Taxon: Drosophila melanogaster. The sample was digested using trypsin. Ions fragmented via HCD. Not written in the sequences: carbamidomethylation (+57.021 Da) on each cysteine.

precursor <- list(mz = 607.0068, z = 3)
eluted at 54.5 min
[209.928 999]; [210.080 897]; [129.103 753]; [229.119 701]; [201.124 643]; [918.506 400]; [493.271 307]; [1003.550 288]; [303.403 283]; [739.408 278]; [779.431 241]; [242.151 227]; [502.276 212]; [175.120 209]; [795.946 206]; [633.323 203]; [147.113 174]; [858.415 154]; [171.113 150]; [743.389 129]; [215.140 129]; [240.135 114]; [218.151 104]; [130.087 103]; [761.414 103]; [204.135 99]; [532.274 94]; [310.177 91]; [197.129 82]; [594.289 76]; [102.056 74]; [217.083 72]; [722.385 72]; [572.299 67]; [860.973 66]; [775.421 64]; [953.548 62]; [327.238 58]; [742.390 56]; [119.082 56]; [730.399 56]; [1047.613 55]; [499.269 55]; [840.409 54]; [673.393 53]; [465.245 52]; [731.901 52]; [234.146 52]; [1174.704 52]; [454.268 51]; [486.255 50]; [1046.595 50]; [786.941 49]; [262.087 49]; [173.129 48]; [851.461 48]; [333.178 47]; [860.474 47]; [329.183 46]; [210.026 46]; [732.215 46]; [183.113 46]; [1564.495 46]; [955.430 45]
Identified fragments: y1-18 = 129.103, b2 = 229.119, a2 = 201.124, y8 = 918.506, y13(3+) = 493.271, y13(2+) = 739.408, y14(2+) = 795.946, y1 = 147.113, y1-17 = 130.087, y2 = 204.135, y5 = 594.289, immonium E = 102.056, y6 = 722.385, y15(2+)+i = 860.973, y13-18(2+) = 730.399, y4 = 465.245, y10 = 1174.704, int PVKE = 454.268, y9 = 1046.595, y14-18(2+) = 786.941, y15-18(2+) = 851.461, y15(2+) = 860.474
Possible peptides: {"VEISSEKKPVKEFNGK": "99%"}
Formula: C81H135N21O26; Calculated mass: 1817.9887 Da; Precursor mass error: +5.4 ppm; Intensity explained: 42%; Cleavages seen: 11 of 15; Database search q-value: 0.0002; Neutral mass: 1817.999 Da; Residues whose order the peaks leave open: S4-E6, P9-V10, F13-N14